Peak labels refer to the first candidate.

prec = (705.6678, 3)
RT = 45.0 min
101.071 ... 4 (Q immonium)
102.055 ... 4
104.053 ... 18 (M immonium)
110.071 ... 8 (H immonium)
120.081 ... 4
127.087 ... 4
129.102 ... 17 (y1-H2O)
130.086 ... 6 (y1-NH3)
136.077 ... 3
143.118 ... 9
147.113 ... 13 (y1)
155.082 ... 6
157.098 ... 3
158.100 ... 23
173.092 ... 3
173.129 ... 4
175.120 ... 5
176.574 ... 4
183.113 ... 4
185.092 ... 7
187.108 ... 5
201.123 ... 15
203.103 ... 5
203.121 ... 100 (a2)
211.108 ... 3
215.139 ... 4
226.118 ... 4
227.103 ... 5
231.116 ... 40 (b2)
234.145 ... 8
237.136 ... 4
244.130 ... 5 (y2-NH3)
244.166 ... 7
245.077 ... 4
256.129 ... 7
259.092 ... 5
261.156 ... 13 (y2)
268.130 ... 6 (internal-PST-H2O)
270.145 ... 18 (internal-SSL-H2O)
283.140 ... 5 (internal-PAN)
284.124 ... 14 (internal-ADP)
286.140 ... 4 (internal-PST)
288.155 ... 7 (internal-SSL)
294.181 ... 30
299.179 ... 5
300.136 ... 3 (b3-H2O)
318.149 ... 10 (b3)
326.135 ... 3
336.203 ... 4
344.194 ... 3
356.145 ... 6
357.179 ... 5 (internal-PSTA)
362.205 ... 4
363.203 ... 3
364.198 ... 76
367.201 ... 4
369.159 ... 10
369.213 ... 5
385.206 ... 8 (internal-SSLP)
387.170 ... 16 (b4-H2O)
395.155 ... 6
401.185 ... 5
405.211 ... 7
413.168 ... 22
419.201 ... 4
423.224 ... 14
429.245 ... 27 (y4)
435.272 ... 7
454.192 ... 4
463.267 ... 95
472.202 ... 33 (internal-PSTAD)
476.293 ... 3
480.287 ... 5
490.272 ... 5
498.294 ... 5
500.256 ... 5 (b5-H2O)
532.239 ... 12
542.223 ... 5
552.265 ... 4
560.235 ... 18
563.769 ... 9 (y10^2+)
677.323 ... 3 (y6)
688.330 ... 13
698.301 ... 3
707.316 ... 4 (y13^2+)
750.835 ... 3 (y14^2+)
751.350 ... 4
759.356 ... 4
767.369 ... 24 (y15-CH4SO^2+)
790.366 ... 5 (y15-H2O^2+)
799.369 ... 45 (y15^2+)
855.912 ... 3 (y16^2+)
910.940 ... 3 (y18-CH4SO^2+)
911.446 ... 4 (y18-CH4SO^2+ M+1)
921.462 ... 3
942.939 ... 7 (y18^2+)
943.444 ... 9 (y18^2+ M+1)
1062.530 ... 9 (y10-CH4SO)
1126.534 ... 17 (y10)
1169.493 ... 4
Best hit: MVSSLPSTADPSHQTM(ox)PANK - very strong, 99%
Modifications: oxidation on M16; Error: +2.0 ppm; Intensity explained: 48%; Cleavages seen: 11 of 19; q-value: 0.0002; From protein: SPATS2-like protein (SPATS2L, Q9NUQ6); Position in protein: 407-426; Protein's organism: Homo sapiens; Observed mass: 2113.982 Da; Residues whose order the peaks leave open: M1-V2, T8-D10, P11-Q14, T15-M16, P17-A18

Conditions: The study's record names Homo sapiens and Mus musculus. Peptides were produced with trypsin as the protease. Fragmentation by HCD; spectra measured on Q Exactive.